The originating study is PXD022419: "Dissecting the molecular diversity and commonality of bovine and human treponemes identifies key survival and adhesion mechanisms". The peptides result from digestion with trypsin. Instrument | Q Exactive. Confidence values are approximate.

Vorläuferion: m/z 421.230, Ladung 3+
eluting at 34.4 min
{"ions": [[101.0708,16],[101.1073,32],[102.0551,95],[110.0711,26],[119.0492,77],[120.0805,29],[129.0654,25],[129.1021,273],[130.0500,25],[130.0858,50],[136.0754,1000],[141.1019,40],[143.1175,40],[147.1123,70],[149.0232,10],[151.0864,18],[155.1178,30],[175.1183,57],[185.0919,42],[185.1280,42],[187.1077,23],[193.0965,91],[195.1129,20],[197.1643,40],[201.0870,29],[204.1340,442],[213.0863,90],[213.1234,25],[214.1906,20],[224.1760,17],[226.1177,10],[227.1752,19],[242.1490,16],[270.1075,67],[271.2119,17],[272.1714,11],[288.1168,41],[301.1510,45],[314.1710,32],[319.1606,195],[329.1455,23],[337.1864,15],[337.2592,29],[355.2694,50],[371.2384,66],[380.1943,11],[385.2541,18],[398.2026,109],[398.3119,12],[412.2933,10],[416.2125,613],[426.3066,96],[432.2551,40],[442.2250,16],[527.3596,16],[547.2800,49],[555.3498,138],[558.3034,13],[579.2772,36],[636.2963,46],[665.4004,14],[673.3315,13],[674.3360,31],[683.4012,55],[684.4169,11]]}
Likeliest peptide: KLLAEAGYPDGK
Reliability: 99%
Also possible: none
Chemical formula: C57H92N14O18; Monoisotopic mass: 1260.6714 Da; Explained intensity: 80%; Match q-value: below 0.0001; Neutral mass: 1260.668 Da
Fragment ions:
147.11 y1
204.13 y2
319.16 y3
416.21 y4
579.28 y5
636.30 y6
355.27 b3
426.31 b4
555.35 b5
683.40 b7
129.10 y1-H2O
130.09 y1-NH3
187.11 y2-NH3
301.15 y3-H2O
398.20 y4-H2O
224.18 b2-H2O
337.26 b3-H2O
665.40 b7-H2O
101.11 a1
214.19 a2
398.31 a4
101.07 internal AG-CO
129.07 internal AG
185.09 internal PD-CO
185.13 internal LA
201.09 internal AE
213.09 internal PD
227.18 internal LL
270.11 internal PDG
314.17 internal LAE
329.15 internal AEAG
102.06 imm E
136.08 imm Y